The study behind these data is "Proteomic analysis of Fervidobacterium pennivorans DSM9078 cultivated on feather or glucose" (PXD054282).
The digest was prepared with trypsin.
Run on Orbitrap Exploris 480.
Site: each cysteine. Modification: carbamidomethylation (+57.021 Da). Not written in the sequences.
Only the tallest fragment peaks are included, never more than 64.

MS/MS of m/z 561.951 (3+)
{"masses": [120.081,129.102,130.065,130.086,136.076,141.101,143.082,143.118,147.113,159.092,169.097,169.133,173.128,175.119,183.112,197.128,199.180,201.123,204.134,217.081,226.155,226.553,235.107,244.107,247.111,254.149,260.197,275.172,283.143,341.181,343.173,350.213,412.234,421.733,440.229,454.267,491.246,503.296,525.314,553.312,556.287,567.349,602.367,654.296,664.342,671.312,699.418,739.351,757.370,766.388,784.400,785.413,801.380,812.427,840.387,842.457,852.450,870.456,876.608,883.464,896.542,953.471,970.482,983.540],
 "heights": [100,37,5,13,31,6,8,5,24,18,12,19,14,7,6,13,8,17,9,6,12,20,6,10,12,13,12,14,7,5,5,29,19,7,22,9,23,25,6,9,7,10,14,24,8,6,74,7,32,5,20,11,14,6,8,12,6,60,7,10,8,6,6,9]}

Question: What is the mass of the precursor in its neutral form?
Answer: Taking the proton mass 1.00728 off the m/z and then multiplying by 3 gives 1682.831 Da.

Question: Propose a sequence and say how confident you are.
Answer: IGHTFIDVFYSEAGK (0.99)

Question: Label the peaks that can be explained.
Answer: 147.11 -> y1, 204.13 -> y2, 275.17 -> y3, 491.25 -> y5, 801.38 -> y7, 757.37 -> y13(2+), 556.29 -> b5, 784.40 -> b7, 883.46 -> b8, 129.10 -> y1-18, 130.09 -> y1-17, 766.39 -> b7-18, 143.12 -> a2, 120.08 -> imm F, 136.08 -> imm Y
Probably mixed in: LSESPKDILPVGWIK (3+), giving 201.12 -> b2, 260.20 -> y2, 503.30 -> y4, 602.37 -> y5, 699.42 -> y6, 870.46 -> b8, 983.54 -> b9